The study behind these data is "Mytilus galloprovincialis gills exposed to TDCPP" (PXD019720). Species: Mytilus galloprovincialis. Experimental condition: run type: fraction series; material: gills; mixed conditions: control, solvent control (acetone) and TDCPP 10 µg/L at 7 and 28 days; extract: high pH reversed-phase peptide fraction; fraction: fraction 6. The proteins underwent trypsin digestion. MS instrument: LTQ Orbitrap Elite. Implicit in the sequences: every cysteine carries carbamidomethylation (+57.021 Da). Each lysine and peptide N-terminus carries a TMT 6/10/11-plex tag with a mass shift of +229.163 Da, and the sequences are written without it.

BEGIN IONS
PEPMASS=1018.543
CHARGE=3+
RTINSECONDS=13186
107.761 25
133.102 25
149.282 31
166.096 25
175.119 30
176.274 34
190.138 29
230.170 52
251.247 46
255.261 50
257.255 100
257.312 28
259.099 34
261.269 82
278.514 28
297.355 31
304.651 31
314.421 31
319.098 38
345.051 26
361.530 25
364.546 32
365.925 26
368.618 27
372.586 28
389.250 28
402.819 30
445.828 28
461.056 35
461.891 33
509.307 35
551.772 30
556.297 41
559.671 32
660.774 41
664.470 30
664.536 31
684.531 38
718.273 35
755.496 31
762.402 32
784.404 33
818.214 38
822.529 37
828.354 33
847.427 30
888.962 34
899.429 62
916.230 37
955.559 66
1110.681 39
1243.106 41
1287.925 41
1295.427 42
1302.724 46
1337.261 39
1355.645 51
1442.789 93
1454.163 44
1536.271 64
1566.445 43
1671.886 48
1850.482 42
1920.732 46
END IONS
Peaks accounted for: 175.12 y1, 955.56 y8, 1442.79 y12, 1671.89 y14, 556.30 b2, 784.40 b4, 899.43 b5, 230.17 whole tag
Possible sequences:
1) YYLDDVDRLTQPNYLPTLQDILR 0.90
Mods: only the fixed ones
Calculated mass: 3052.6072 Da
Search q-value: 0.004
Protein match: Guanine nucleotide-binding protein subunit alpha (MGAL_10B079922, A0A8B6GHF9)
Residues: 135-157
Precursor neutral mass: 3052.607 Da
Order taken from the database: Y1-Y2, L3-D4, V6-L9, T10-Q11, P12-L15, P16-L22